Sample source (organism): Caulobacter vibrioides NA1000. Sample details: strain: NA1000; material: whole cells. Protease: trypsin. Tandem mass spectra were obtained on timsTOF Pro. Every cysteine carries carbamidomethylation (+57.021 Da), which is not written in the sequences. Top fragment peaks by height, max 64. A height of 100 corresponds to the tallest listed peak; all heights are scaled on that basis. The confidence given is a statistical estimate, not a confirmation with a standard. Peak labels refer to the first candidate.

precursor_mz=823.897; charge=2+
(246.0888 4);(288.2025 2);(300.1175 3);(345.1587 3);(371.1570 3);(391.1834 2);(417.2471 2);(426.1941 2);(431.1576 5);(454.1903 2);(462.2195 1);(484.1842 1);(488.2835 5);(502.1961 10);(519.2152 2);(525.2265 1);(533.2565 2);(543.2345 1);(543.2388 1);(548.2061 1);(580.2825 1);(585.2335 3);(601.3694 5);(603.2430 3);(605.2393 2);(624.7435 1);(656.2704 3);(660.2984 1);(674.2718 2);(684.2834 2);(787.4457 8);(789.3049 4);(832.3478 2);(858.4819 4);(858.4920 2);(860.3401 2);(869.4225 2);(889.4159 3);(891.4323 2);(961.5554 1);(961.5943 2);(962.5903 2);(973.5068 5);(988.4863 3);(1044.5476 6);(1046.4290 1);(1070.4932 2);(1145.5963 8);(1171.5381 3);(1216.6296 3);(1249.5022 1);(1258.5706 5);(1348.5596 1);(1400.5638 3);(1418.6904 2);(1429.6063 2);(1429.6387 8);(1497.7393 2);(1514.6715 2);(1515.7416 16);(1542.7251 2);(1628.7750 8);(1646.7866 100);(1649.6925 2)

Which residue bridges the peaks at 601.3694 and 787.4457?
The residue mass of tryptophan (W) is 186.0793, which matches the gap of 186.0763.

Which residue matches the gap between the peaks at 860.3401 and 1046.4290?
A residue mass of 186.0793, that of tryptophan (W), matches the observed gap of 186.0889.

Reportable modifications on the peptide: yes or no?
No modifications to list.

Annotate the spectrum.
y2 (288.2025), PSD internal (300.1175), PSDA internal (371.1570), y3 (417.2471), b4 (431.1576), b5-H2O (484.1842), y4 (488.2835), b5 (502.1961), PSDATA internal (543.2388), b6-H2O (585.2335), y5 (601.3694), b6 (603.2430), b7-H2O (656.2704), b7 (674.2718), y6 (787.4457), b8 (789.3049), a9 (832.3478), y7 (858.4819), b9 (860.3401), y8 (973.5068), y9 (1044.5476), b10 (1046.4290), y10 (1145.5963), y11 (1216.6296), y13 (1418.6904), y14-H2O (1497.7393), y14 (1515.7416), parent (1646.7866)

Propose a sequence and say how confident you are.
* MPSDATADAWLAELR (near certain)